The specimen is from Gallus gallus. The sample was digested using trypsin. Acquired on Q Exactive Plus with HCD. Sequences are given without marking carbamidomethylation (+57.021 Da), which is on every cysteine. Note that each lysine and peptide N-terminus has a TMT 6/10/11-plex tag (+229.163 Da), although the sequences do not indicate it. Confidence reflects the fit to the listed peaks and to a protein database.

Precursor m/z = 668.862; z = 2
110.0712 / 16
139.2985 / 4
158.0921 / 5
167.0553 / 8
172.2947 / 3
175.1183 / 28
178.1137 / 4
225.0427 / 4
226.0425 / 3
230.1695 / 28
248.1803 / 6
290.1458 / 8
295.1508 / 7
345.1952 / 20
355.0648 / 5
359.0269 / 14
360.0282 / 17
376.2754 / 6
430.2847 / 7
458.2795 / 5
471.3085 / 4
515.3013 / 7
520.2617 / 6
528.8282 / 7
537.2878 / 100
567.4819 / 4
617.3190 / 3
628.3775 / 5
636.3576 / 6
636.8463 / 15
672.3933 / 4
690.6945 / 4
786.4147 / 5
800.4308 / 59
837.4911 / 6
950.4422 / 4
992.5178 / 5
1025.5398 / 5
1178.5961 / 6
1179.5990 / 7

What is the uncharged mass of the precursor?
1335.709 Da, obtained as 2 × (m/z − 1.00728).

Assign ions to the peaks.
y1 at 175.1183 | y4 at 537.2878 | y9 at 992.5178 | b1 at 345.1952 | b2 at 458.2795 | b3 at 515.3013 | b4 at 628.3775 | b6 at 800.4308 | b8 at 1025.5398 | y1-NH3 at 158.0921 | y2-NH3 at 295.1508 | y4-NH3 at 520.2617 | a2 at 430.2847 | imm H at 110.0712 | tag ion at 230.1695

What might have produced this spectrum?
DIGIGDPQHR
Estimated probability: 0.99
Runners-up: none in contention

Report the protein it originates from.
Ankyrin repeat and sterile alpha motif domain containing 1A (ANKS1A, A0A8V1A543), residues 740 to 749.